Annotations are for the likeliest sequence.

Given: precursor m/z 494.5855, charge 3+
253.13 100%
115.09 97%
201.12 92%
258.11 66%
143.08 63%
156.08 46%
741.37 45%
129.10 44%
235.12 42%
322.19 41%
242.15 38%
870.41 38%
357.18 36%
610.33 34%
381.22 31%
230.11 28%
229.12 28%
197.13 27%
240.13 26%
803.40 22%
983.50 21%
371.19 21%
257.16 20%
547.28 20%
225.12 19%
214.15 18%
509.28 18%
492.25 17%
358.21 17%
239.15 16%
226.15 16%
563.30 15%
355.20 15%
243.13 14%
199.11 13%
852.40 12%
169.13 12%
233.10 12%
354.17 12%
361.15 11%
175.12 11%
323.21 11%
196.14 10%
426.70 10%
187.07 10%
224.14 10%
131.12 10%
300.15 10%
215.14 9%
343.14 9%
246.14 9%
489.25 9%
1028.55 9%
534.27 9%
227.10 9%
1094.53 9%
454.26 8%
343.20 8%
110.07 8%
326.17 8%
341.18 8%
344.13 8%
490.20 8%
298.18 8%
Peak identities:
mz,ion
110.07,immonium H
115.09,a2
143.08,b2
156.08,y1
187.07,AD internal
201.12,DL-CO internal
214.15,LQ-CO internal
215.14,LE-CO internal
225.12,LE-H2O internal
226.15,KP internal
229.12,DL internal
230.11,a3
233.10,MT internal
235.12,y2-H2O
242.15,LQ internal
243.13,LE internal
253.13,y2
257.16,QK internal
258.11,b3
300.15,ADL internal
343.14,MTQ-H2O internal
343.20,a4
357.18,DLQ internal
358.21,TQK internal
361.15,MTQ internal
371.19,b4
381.22,y3
426.70,y7-H2O 2+
489.25,MTQK internal
490.20,EMTQ internal
492.25,y8 2+
509.28,y4
547.28,y9-H2O 2+
610.33,y5
741.37,b7
852.40,y7-H2O
870.41,y7
983.50,y8
1094.53,y9-NH3
Peptide: AADLQLEMTQKPH (almost certain, 99%)
Monoisotopic mass: 1480.7344 Da
Precursor mass error: +0.2 ppm
Order taken from the database: none

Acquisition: The sample originates from Homo sapiens. Sample conditions: clinical group: histologically normal; time: adult; material: testis; extract: basic reversed-phase peptide fractionation; method: basic reversed-phase fractionation, LTQ Orbitrap Elite; fraction: 03. Fragmentation was carried out by HCD.